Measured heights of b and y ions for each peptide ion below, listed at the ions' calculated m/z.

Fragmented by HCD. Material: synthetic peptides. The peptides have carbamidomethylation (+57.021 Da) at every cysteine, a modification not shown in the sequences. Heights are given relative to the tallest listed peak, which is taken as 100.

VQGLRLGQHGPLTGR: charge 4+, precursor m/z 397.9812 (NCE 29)
600.346 (100) "y6"
454.597 (97) "y13 3+"
543.325 (94) "y5"
497.283 (75) "y14 3+"
446.272 (30) "y4"
369.206 (28) "y7 2+"
333.188 (25) "y3"
272.166 (19) "y5 2+"
737.405 (16) "y7"
681.392 (12) "y13 2+"
228.134 (9) "b2"
175.119 (8) "y1"
300.677 (8) "y6 2+"
518.288 (6) "y10 2+"
596.339 (6) "y11 2+"
232.140 (5) "y2"
397.895 (5) "y11 3+"
852.505 (5) "b8"
461.746 (3) "y9 2+"
652.881 (3) "y12 2+"
285.156 (2) "b3"
330.526 (2) "b9 3+"
472.269 (2) "b14 3+"
523.796 (2) "b10 2+"

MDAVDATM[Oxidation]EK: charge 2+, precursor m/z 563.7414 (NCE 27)
710.303 (100) "y6"
318.112 (73) "b3"
247.075 (62) "b2"
880.408 (46) "y8"
995.435 (36) "y9"
809.371 (35) "y7"
595.276 (21) "y5"
524.238 (13) "y4"
417.180 (9) "b4"
423.191 (5) "y3"
532.207 (4) "b5"
276.155 (2) "y2"
405.189 (2) "y7 2+"
147.113 (1) "y1"
440.708 (1) "y8 2+"

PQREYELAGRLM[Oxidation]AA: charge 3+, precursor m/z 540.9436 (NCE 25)
402.188 (100) "b6 2+"
458.730 (85) "b7 2+"
705.371 (66) "y7"
634.334 (55) "y6"
511.262 (52) "b4"
803.368 (34) "b6"
494.248 (33) "b8 2+"
730.869 (29) "b12 2+"
818.455 (19) "y8"
161.092 (17) "y2"
409.731 (17) "y8 2+"
762.385 (15) "y13 2+"
337.666 (12) "b5 2+"
353.189 (12) "y7 2+"
766.388 (12) "b13 2+"
916.452 (9) "b7"
698.356 (7) "y12 2+"
600.810 (6) "b10 2+"
657.352 (5) "b11 2+"
674.326 (5) "b5"
256.135 (4) "b4 2+"
226.119 (3) "b2"
308.127 (3) "y3"
382.220 (3) "b3"
947.498 (2) "y9"
474.253 (1) "y9 2+"

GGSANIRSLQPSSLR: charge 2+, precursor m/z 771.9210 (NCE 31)
984.522 (100) "b10"
175.119 (92) "y1"
559.320 (58) "y5"
887.495 (53) "y8"
1368.723 (36) "b14"
800.462 (27) "y7"
743.379 (24) "b8"
656.347 (23) "b7"
687.378 (18) "y6"
273.119 (14) "b4"
578.844 (14) "y10 2+"
856.464 (13) "b9"
671.383 (12) "y12 2+"
375.235 (11) "y3"
500.246 (11) "b6"
387.162 (10) "b5"
522.301 (10) "y9 2+"
288.203 (9) "y2"
1255.639 (9) "b13"
1168.607 (8) "b12"

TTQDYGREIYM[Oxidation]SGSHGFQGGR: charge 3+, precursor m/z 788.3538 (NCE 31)
621.310 (100) "y6"
379.688 (48) "y7 2+"
758.369 (41) "y7"
989.455 (38) "y10"
1080.979 (31) "y19 2+"
1016.950 (28) "y18 2+"
1064.501 (24) "b9"
203.103 (21) "b2"
495.231 (21) "y10 2+"
902.423 (21) "y9"
959.437 (21) "y17 2+"
564.289 (17) "y5"
845.401 (17) "y8"
951.417 (17) "b8"
417.220 (14) "y4"
650.280 (14) "y12 2+"
1227.564 (14) "b10"
175.119 (10) "y1"
289.162 (10) "y3"
451.715 (10) "y9 2+"
476.212 (10) "b8 2+"
568.749 (10) "y11 2+"
877.905 (10) "y16 2+"
1136.490 (10) "y11"
423.204 (7) "y8 2+"
1299.553 (7) "y12"
446.188 (3) "b4"
822.374 (3) "b7"
1605.685 (3) "b14"

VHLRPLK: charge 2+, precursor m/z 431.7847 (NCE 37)
626.435 (100) "y5"
382.250 (63) "y6 2+"
237.135 (57) "b2"
147.113 (28) "y1"
513.351 (24) "y4"
357.250 (16) "y3"
763.494 (14) "y6"
350.219 (7) "b3"
260.197 (4) "y2"
506.320 (4) "b4"

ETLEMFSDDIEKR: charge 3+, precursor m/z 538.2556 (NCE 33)
862.427 (100) "y7"
505.251 (91) "y8 2+"
570.771 (61) "y9 2+"
431.717 (54) "y7 2+"
1009.495 (41) "y8"
775.394 (35) "y6"
635.293 (29) "y10 2+"
660.367 (29) "y5"
303.214 (28) "y2"
175.119 (24) "y1"
545.341 (21) "y4"
432.257 (14) "y3"
691.835 (11) "y11 2+"
1140.535 (11) "y9"
388.201 (10) "y6 2+"
231.098 (8) "b2"
330.687 (7) "y5 2+"
344.182 (4) "b3"
273.174 (3) "y4 2+"
1269.578 (2) "y10"

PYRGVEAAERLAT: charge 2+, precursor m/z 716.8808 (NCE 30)
565.291 (100) "b10 2+"
657.352 (99) "b12 2+"
1016.537 (77) "y10"
417.224 (67) "b3"
702.357 (64) "b6"
731.405 (64) "y7"
460.288 (52) "y4"
621.833 (35) "b11 2+"
973.474 (34) "b9"
860.447 (30) "y8"
586.823 (28) "y11 2+"
120.066 (26) "y1"
660.367 (26) "y6"
668.354 (23) "y12 2+"
261.123 (21) "b2"
844.431 (19) "b8"
487.241 (10) "b9 2+"
573.314 (9) "b5"
191.103 (8) "y2"
773.394 (8) "b7"

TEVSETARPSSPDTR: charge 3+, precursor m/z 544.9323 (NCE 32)
701.850 (100) "y13 2+"
652.315 (67) "y12 2+"
276.167 (66) "y2"
231.098 (52) "b2"
544.278 (12) "y10 2+"
608.799 (12) "y11 2+"
766.371 (9) "y14 2+"
759.363 (6) "y7"
330.166 (4) "b3"
493.754 (3) "y9 2+"
175.119 (2) "y1"
458.236 (1) "y8 2+"

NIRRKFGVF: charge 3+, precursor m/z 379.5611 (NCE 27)
486.299 (100) "b8 2+"
166.086 (96) "y1"
436.764 (56) "b7 2+"
455.275 (4) "y7 2+"
334.719 (2) "b5 2+"
408.254 (2) "b6 2+"
265.155 (1) "y2"

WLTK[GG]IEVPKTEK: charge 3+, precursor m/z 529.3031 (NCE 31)
643.869 (100) "y10 2+"
602.351 (73) "y5"
700.411 (36) "y11 2+"
943.546 (29) "y8"
830.462 (26) "y7"
701.419 (24) "y6"
301.679 (20) "y5 2+"
593.346 (20) "y9 2+"
300.171 (16) "b2"
377.203 (9) "y3"
147.113 (8) "y1"
351.213 (8) "y6 2+"
885.483 (6) "b6"
472.277 (5) "y8 2+"
401.218 (4) "b3"
505.298 (4) "y4"
276.155 (3) "y2"
756.440 (3) "b5"
443.245 (2) "b6 2+"
720.398 (2) "b11 2+"
984.551 (2) "b7"
415.735 (1) "y7 2+"